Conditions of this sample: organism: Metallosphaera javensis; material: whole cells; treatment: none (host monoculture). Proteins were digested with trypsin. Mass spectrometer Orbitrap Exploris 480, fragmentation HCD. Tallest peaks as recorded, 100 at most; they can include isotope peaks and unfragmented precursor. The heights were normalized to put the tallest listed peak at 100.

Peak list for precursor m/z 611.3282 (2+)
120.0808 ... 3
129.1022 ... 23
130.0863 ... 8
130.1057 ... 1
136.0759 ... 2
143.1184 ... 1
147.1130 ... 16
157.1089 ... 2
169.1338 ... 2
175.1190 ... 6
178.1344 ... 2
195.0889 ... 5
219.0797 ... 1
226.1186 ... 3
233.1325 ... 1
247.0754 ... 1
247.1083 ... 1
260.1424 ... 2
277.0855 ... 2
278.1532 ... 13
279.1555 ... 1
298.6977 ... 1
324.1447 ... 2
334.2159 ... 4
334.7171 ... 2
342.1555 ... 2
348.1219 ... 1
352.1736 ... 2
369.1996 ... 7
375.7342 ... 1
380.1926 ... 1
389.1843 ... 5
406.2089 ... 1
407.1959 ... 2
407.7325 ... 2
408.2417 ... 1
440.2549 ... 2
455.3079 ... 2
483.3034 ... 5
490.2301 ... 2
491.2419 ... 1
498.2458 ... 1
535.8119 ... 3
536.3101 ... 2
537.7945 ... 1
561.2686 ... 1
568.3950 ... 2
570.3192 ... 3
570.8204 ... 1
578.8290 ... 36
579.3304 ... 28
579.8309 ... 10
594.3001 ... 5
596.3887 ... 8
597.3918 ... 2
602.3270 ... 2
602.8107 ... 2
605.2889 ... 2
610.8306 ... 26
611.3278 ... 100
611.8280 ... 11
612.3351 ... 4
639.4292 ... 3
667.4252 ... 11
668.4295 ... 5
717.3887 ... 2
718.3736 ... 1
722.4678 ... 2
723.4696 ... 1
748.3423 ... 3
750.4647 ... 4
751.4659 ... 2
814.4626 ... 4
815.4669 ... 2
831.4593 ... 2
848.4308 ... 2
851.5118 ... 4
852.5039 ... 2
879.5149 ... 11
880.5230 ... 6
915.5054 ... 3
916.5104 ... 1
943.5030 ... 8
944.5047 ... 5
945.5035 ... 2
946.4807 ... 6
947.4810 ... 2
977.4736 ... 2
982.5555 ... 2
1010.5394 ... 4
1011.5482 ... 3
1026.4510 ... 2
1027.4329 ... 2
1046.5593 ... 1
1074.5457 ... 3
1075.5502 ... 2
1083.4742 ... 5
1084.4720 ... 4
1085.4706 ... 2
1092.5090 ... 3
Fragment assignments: 147.1130 [y1 +K], 491.2419 [y5], 605.2889 [y6 +N], 718.3736 [y7 +I], 831.4593 [y8 +L], 946.4807 [y9 +D], 537.7945 [y10^2 +K], 129.1022 [y1-H2O], 130.0863 [y1-NH3], 407.7325 [b7-H2O^2], 602.3270 [prec-H2O^2], 602.8107 [prec-NH3^2], 611.3278 [prec^2], 120.0808 [imm F], 130.1057 [y1-H2O 13C], 611.8280 [prec^2 13C], 612.3351 [prec^2 13C2], 947.4810 [y9 13C]
Plausible peptides:
1. FKDLINTGGEK	confident
Theoretical neutral mass: 1220.6401 Da; Precursor mass error: +1.4 ppm; Bond coverage: 7 of 10; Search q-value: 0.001